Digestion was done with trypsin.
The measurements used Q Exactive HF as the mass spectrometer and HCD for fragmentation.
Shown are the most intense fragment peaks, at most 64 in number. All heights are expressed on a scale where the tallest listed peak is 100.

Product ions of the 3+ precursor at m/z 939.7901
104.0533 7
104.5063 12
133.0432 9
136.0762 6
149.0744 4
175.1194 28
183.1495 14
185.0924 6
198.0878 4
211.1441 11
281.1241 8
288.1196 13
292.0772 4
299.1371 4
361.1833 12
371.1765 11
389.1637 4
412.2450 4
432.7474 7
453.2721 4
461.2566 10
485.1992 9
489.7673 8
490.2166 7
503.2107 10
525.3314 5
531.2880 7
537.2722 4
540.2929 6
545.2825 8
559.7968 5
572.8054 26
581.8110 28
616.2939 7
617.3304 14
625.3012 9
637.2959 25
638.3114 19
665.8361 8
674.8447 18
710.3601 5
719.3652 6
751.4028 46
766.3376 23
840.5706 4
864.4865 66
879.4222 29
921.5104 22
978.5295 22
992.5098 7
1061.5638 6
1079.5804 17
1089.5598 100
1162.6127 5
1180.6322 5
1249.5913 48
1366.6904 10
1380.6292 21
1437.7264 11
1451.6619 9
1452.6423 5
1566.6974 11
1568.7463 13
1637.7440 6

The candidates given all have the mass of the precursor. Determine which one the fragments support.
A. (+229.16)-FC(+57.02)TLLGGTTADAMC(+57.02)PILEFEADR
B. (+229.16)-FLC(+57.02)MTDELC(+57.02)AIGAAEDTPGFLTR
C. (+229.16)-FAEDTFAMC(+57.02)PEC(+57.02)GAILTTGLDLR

Selected: A, (+229.16)-FC(+57.02)TLLGGTTADAMC(+57.02)PILEFEADR.

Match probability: 99%
Annotation: y1 (175.12) | y3 (361.18) | y5 (637.30) | y6 (766.34) | y7 (879.42) | y8 (992.51) | y9 (1089.56) | y9^2 (545.28) | y10 (1249.59) | y10^2 (625.30) | y11 (1380.63) | y12 (1451.66) | y13 (1566.70) | y14 (1637.74) | b2 (537.27) | b3 (638.31) | b4 (751.40) | b5 (864.49) | b6 (921.51) | b7 (978.53) | b8 (1079.58) | b9 (1180.63) | b11 (1366.69) | b12 (1437.73) | y10-18^2 (616.29) | b8-18 (1061.56) | b9-18 (1162.61) | int(PI-28) (183.15) | int(PI) (211.14) | int(TAD) (288.12) | int(MC(+57.02)) (292.08) | int(C(+57.02)PI) (371.18) | int(PILE) (453.27) | imm M (104.05) | imm C(cam) (133.04)